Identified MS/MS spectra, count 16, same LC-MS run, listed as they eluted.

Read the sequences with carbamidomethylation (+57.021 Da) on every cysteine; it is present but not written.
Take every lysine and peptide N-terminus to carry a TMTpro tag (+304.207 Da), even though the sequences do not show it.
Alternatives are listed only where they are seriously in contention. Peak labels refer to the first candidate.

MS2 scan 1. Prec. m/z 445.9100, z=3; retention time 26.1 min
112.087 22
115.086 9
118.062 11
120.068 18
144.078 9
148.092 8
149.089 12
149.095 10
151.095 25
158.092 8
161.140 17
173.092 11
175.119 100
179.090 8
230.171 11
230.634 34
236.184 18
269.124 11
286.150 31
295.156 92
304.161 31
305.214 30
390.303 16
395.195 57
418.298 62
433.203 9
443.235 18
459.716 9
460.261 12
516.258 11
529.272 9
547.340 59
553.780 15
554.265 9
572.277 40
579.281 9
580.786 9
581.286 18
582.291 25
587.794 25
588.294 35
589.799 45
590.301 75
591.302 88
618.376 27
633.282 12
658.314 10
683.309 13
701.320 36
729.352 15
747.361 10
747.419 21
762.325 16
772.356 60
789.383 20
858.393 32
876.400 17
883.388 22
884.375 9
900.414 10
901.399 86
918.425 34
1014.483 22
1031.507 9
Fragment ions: y1 +R 175.12; y2 +E 304.16; y3 +R 460.26; y3 2+ 230.63; y4 2+ +E 295.16; y6 +AE 789.38; y6 2+ 395.20; y7 +E 918.43; y7 2+ 459.72; b1 +L 418.30; b2 +E 547.34; b3 +A 618.38; b4 +E 747.42; y1-NH3 158.09; y2-H2O 286.15; y3-NH3 443.24; y4-NH3 572.28; y5-NH3 701.32; y6-NH3 772.36; y7-H2O 900.41; y7-NH3 901.40; a1 390.30; Imm-R-NH3 112.09; tag ion 305.21
Likeliest peptide: LEAEERER
Reliability: 0.99

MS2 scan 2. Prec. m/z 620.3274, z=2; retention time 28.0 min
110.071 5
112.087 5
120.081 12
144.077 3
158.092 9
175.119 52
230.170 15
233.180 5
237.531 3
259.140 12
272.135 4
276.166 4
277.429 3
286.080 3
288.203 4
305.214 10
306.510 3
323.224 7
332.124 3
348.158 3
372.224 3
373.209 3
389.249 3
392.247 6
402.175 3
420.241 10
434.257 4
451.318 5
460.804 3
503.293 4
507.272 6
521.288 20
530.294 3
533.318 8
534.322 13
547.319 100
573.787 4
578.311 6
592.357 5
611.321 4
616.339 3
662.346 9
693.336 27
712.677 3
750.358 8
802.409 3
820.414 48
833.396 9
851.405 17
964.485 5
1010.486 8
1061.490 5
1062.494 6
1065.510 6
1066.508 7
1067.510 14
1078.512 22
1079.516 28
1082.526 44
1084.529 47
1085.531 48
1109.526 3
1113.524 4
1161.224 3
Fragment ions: y1 +R 175.12; y2 +T 276.17; y3 +I 389.25; y5 +GT 547.32; y6 +D 662.35; y8 +SA 820.41; b1 +D 420.24; b2 +S 507.27; b3 +A 578.31; b4 +D 693.34; b5 +G 750.36; b6 +T 851.41; b7 +I 964.49; y1-NH3 158.09; y2-NH3 259.14; y3-NH3 372.22; y5-NH3 530.29; y8-H2O 802.41; b6-H2O 833.40; a1 392.25; precursor-H2O 2+ 611.32; internal GTIT 373.21; Imm-R-NH3 112.09; tag ion 305.21
Likeliest peptide: DSADGTITR
Reliability: 0.99

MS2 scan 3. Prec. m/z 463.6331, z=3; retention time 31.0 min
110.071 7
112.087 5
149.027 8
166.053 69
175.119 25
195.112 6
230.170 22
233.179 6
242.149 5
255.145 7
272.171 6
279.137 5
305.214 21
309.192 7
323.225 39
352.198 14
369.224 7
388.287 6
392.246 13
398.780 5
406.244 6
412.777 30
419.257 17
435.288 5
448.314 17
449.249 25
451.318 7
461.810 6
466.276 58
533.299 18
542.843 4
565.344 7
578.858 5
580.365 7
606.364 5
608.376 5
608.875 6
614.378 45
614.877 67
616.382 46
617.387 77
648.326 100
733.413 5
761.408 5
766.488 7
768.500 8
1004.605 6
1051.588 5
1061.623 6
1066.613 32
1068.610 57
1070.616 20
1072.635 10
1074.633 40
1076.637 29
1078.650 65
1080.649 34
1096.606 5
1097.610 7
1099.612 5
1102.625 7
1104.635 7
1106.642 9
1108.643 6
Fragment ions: y1 +R 175.12; y2 +P 272.17; y3 +P 369.22; y4 +P 466.28; y5 +V 565.34; b1 +S 392.25; b2 2+ +K 412.78; y2-NH3 255.15; y3-NH3 352.20; y4-NH3 449.25; Imm-R-NH3 112.09; tag ion 305.21
Likeliest peptide: SKVPPPR
Reliability: 0.99

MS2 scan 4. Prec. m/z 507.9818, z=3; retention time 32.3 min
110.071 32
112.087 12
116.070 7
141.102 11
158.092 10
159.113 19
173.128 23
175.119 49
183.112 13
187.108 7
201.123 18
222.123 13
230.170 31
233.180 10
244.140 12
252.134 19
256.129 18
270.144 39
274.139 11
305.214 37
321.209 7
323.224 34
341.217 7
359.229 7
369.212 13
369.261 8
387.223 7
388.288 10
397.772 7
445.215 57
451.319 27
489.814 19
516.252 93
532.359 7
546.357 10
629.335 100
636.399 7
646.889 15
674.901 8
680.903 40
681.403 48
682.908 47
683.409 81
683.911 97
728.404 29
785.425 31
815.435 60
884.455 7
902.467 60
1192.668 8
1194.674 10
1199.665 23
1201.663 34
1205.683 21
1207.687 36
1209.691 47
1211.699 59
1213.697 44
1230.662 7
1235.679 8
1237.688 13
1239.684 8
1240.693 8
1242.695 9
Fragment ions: y1 +R 175.12; y6 728.40; y7 +G 785.43; b1 2+ +K 369.26; b2 2+ +G 397.77; b4 2+ +PS 489.81; b5 2+ +L 546.36; y1-NH3 158.09; Imm-R-NH3 112.09; tag ion 305.21
Likeliest peptide: KGPSLQQR
Reliability: 0.90

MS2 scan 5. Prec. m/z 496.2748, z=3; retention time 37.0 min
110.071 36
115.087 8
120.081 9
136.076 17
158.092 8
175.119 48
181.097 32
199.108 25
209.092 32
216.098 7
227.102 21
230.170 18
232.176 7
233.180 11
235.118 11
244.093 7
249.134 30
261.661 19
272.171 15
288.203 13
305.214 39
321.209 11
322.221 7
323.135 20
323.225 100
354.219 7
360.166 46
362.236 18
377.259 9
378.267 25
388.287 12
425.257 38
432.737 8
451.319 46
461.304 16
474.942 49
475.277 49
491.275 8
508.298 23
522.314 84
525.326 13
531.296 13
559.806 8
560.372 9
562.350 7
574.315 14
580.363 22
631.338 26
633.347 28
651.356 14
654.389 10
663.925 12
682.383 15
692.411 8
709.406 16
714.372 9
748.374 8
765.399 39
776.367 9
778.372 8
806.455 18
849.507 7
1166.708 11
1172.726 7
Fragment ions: y1 +R 175.12; y2 +P 272.17; y4 +PR 525.33; b1 +G 362.24; b3 +PD 574.32; b4 +G 631.34; b5 +M(ox) 778.37; y1-NH3 158.09; y4-NH3 508.30; y8-CH4SO 849.51; b5-CH4SO 714.37; precursor-CH4SO 3+ 474.94; tag ion 305.21; precursor-CH4SO 3+ iso1 475.28
Likeliest peptide: GPDGM(ox)ALPRPR
Reliability: 0.90

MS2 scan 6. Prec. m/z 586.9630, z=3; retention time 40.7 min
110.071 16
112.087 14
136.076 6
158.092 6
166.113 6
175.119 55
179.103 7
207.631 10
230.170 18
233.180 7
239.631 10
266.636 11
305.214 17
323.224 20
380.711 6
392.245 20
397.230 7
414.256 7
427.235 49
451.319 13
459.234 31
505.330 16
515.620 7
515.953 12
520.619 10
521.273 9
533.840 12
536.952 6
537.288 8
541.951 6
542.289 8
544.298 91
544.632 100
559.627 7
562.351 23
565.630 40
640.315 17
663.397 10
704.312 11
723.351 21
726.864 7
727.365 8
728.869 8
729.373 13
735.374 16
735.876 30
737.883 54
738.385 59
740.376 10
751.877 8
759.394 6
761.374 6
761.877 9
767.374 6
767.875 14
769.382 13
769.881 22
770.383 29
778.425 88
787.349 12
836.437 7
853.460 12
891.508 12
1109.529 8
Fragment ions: y1 +R 175.12; y2 2+ +R 166.11; y3 2+ +M(ox) 239.63; b1 +S 392.25; b2 +L 505.33; b3 +G 562.35; b4 +T 663.40; b5 +D 778.43; b6 +L 891.51; y1-NH3 158.09; y3-CH4SO 414.26; y3-CH4SO 2+ 207.63; y5-NH3 704.31; precursor-CH4SO 3+ 565.63; Imm-R-NH3 112.09; tag ion 305.21
Likeliest peptide: SLGTDLM(ox)NEM(ox)RR
Reliability: 0.99

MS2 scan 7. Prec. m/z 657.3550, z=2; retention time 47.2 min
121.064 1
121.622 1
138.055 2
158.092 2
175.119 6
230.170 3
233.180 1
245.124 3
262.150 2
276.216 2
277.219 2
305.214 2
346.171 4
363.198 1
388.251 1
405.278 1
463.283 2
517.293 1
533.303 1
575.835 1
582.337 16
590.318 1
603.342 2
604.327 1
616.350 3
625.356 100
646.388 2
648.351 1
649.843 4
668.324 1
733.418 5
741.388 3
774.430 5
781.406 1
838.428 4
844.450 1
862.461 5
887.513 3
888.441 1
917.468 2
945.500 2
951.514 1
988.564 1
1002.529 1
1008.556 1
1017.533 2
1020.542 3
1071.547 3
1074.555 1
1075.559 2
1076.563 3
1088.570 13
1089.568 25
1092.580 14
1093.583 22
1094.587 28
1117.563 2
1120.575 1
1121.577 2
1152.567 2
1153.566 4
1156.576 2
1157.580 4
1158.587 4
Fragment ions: y1 +R 175.12; y2 +S 262.15; y3 +T 363.20; y5 +GI 533.30; y6 +L 646.39; y7 +S 733.42; y8 +E 862.46; b3 +M(ox)ES 668.32; b4 +L 781.41; b5 +G 838.43; b6 +I 951.51; y1-NH3 158.09; y2-NH3 245.12; y3-NH3 346.17; y8-H2O 844.45; b2-CH4SO 517.29; b3-CH4SO 604.33; b5-CH4SO 774.43; b6-CH4SO 887.51; b7-CH4SO 988.56; b8-H2O 1121.58; precursor-CH4SO 2+ 625.36; precursor-H2O 2+ 648.35; tag ion 305.21
Likeliest peptide: M(ox)ESLGITSR
Reliability: 0.90

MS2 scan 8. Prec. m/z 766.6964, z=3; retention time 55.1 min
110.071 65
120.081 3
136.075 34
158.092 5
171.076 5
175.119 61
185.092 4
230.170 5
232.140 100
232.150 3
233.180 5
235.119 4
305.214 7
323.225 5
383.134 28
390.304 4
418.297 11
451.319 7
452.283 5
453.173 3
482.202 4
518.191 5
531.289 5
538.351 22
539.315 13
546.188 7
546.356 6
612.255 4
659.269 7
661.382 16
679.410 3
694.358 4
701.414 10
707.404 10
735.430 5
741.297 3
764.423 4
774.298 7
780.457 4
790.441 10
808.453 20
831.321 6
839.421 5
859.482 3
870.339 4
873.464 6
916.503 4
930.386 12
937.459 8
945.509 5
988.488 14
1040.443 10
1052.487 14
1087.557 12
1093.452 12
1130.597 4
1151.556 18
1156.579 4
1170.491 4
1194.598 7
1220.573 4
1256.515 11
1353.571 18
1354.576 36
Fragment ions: y1 +R 175.12; y4 +NYC 612.26; y5 +E 741.30; y6 +E 870.34; y8 +GL 1040.44; y10 +SE 1256.52; y11 +P 1353.57; b1 +F 452.28; b2 +S 539.32; b4 +PA 707.40; b5 +T 808.45; b6 +H 945.51; y1-NH3 158.09; b5-H2O 790.44; a4 679.41; a5 780.46; Imm-H 110.07; Imm-F 120.08; Imm-Y 136.08; tag ion 305.21
Likeliest peptide: FSPATHPSEGLEENYCR
Reliability: 0.99

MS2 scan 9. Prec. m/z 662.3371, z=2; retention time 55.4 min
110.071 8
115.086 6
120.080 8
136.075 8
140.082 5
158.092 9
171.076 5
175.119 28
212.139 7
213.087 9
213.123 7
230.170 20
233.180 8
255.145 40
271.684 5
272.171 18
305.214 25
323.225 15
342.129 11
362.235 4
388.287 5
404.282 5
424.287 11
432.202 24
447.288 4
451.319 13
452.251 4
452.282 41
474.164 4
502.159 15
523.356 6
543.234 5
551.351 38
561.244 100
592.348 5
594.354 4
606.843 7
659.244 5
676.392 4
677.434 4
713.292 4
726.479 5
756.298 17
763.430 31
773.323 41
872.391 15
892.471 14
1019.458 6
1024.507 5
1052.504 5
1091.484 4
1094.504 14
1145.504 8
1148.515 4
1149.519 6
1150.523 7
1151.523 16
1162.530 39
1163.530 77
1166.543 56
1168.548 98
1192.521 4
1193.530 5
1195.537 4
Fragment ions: y1 +R 175.12; y2 +P 272.17; y3 +C 432.20; y4 +E 561.24; y6 +PD 773.32; y7 +V 872.39; b1 +F 452.28; b2 +V 551.35; b4 +PD 763.43; b5 +E 892.47; b6 +C 1052.50; y1-NH3 158.09; y2-NH3 255.15; y4-H2O 543.23; y5-NH3 659.24; y6-NH3 756.30; a1 424.29; a2 523.36; a6 1024.51; internal PD 213.09; internal PDE 342.13; internal PDEC 502.16; Imm-F 120.08; tag ion 305.21
Likeliest peptide: FVPDECPR
Reliability: 0.99

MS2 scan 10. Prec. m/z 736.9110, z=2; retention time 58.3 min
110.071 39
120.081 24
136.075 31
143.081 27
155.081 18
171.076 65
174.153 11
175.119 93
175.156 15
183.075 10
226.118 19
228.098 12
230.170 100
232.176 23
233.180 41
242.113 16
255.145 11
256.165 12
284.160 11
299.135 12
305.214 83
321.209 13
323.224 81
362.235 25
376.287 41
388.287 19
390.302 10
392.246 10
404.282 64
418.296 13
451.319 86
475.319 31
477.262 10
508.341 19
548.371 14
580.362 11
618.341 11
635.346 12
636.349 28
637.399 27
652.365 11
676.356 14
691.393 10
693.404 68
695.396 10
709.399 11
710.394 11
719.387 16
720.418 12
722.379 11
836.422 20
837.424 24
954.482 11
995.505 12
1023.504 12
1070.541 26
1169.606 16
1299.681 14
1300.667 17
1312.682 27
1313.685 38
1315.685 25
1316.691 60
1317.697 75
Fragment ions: y1 +K 451.32; y2 +W 637.40; b1 +V 404.28; b2 +A 475.32; b3 +C 635.35; b4 +S 722.38; b5 +N 836.42; a1 376.29; tag ion 305.21
Likeliest peptide: VACSNWK
Reliability: 0.95

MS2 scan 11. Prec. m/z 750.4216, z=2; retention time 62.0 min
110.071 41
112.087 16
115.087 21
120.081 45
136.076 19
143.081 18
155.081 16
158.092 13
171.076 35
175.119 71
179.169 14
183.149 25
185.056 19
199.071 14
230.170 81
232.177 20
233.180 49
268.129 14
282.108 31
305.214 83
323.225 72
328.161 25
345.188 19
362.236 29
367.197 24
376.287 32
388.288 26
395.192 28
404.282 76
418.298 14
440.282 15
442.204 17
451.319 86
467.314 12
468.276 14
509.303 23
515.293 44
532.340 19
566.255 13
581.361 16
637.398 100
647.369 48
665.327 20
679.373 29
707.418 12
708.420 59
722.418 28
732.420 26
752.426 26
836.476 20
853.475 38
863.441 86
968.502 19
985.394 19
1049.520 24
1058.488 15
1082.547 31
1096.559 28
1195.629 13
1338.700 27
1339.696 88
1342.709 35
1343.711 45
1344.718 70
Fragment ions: y1 +K 451.32; y2 +W 637.40; y3 +D 752.43; y4 +T 853.48; y5 +D 968.50; y6 +Q 1096.56; b1 +V 404.28; b2 +Q 532.34; b3 +D 647.37; b5 +TD 863.44; b6 +W 1049.52; a1 376.29; tag ion 305.21
Likeliest peptide: VQDTDWK
Reliability: 0.99

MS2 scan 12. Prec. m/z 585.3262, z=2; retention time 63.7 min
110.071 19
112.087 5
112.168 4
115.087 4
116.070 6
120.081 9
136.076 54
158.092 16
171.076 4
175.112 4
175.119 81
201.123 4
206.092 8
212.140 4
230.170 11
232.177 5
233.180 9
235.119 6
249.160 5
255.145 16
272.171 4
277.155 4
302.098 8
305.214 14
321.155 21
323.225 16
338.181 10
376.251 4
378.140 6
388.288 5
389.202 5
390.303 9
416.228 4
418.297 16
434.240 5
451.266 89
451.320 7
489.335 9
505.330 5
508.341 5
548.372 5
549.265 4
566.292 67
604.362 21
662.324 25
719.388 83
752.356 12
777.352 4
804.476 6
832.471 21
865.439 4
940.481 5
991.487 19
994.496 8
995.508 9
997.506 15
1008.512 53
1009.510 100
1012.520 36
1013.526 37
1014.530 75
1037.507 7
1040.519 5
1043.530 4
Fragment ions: y1 +R 175.12; y2 +Y 338.18; y3 +L 451.27; y4 +D 566.29; y6 +AD 752.36; b1 +L 418.30; b2 +A 489.34; b3 +D 604.36; b4 +D 719.39; b5 +L 832.47; y1-NH3 158.09; y2-NH3 321.16; y3-NH3 434.24; y4-NH3 549.27; a1 390.30; a5 804.48; internal LY-CO 249.16; internal LY 277.16; internal ADD 302.10; Imm-R-NH3 112.09; Imm-Y 136.08; tag ion 305.21
Likeliest peptide: LADDLYR
Reliability: 0.99

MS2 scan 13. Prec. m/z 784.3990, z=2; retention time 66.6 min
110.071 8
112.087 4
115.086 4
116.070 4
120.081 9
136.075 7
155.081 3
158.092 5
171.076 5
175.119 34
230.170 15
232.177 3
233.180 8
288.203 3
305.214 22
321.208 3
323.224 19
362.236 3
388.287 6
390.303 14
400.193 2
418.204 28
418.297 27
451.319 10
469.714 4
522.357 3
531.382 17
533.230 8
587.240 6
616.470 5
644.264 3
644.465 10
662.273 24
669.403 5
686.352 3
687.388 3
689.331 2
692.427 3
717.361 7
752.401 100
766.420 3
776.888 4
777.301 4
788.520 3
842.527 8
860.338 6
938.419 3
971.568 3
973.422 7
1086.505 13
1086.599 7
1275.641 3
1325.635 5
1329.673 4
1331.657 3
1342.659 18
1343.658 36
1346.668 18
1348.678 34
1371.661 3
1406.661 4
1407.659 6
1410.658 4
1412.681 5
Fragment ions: y1 +R 175.12; y3 +QD 418.20; y4 +D 533.23; y5 +E 662.27; y6 +D 777.30; b1 +I 418.30; b2 +L 531.38; b3 +L 644.47; y1-NH3 158.09; y3-H2O 400.19; y5-H2O 644.26; y7-CH4SO 860.34; y8-CH4SO 973.42; y9-CH4SO 1086.51; b5-CH4SO 842.53; b6-CH4SO 971.57; b7-CH4SO 1086.60; a1 390.30; a3 616.47; precursor-CH4SO 2+ 752.40; Imm-R-NH3 112.09; tag ion 305.21
Likeliest peptide: ILLM(ox)DEDQDR
Reliability: 0.99

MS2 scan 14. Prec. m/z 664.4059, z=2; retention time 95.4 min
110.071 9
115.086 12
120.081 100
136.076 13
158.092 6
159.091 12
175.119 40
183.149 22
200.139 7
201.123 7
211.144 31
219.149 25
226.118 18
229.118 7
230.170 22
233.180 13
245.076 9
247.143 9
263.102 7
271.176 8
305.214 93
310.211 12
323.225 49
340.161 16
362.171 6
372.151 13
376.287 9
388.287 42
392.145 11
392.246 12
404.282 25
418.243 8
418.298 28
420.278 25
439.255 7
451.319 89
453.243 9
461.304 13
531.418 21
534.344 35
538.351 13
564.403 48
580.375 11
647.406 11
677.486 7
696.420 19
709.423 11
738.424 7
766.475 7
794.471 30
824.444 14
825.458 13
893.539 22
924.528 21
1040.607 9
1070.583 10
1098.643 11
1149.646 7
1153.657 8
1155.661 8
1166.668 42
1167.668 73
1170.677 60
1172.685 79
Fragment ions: y1 +R 175.12; y6 738.42; y7 +S 825.46; y8 +V 924.53; b1 +V 404.28; b4 +VSG 647.41; b5 +F 794.47; b6 +V 893.54; b7 +F 1040.61; y1-NH3 158.09; y2-NH3 271.18; y3-NH3 418.24; a1 376.29; a5 766.48; Imm-F 120.08; tag ion 305.21
Likeliest peptide: VVSGFVFLR
Reliability: 0.99

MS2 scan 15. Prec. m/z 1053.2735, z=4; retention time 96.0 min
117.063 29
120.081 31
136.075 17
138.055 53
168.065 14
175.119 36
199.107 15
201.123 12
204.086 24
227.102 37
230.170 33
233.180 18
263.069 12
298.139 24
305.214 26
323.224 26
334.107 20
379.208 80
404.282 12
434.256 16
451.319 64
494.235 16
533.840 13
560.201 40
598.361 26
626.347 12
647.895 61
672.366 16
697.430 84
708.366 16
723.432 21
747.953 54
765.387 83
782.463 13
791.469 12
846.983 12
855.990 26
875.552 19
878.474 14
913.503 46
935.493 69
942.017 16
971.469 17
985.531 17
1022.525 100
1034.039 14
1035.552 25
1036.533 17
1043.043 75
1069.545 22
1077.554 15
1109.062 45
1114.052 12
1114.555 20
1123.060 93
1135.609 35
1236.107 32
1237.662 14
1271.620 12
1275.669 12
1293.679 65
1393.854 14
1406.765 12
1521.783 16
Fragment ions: y1 +R 175.12; y3 +GF 379.21; y4 +D 494.24; y6 +TL 708.37; y7 +G 765.39; y8 +I 878.47; y9 +G 935.49; y10 +S 1022.53; y11 +L 1135.61; y13 +GT 1293.68; y14 +L 1406.77; y15 +D 1521.78; b1 +E 434.26; b4 2+ +VTK 533.84; b5 2+ +E 598.36; b6 2+ +V 647.90; b7 +V 1393.85; b7 2+ 697.43; b8 2+ +T 747.95; b9 2+ +S 791.47; b10 2+ +E 855.99; b11 2+ +D 913.50; b12 2+ +G 942.02; b13 2+ +S 985.53; b14 2+ +D 1043.04; b15 2+ +C 1123.06; b17 2+ +PE 1236.11; b18 2+ +A 1271.62; y13-H2O 1275.67; b9-H2O 2+ 782.46; b10-H2O 2+ 846.98; b14-H2O 2+ 1034.04; b15-H2O 2+ 1114.05; b15-NH3 2+ 1114.56; internal PE-CO 199.11; internal VT 201.12; internal PE 227.10; internal M(ox)D 263.07; internal PEA 298.14; internal AM(ox)D 334.11; internal PEAM(ox)D 560.20; Imm-F 120.08; tag ion 305.21
Likeliest peptide: EVTKEVVTSEDGSDCPEAM(ox)DLGTLSGIGTLDGFR
Reliability: 0.99

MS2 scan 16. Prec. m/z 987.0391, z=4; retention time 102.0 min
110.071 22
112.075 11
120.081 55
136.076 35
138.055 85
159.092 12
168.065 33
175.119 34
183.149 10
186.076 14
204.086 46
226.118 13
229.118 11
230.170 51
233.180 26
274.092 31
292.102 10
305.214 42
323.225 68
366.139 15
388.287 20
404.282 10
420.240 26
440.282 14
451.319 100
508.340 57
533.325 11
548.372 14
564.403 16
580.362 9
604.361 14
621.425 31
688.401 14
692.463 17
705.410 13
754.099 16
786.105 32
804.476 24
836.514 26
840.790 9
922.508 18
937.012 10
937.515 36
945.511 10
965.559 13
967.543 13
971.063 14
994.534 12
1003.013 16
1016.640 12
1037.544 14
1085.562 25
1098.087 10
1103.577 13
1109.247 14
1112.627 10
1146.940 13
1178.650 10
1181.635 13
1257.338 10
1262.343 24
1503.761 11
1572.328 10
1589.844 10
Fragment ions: y1 +K 451.32; y2 +G 508.34; y3 +L 621.43; y4 +A 692.46; y6 +GS 836.51; y7 +E 965.56; y8 +F 1112.63; y12 1589.84; y16 2+ 1003.01; b1 +D 420.24; b2 +L 533.33; b3 +A 604.36; b4 +T 705.41; b5 +V 804.48; b6 +Y 967.54; b8 +VD 1181.64; b12 2+ 971.06; b16 2+ 1178.65; b16 3+ 786.11; Imm-F 120.08; Imm-Y 136.08; tag ion 305.21
Likeliest peptide: DLATVYVDVLKDSGRDYVSQFEGSALGK
Reliability: 0.99

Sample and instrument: This one is from Homo sapiens. The peptides come from proteins digested with trypsin. Mass spectrometer Orbitrap Exploris 480, fragmentation HCD.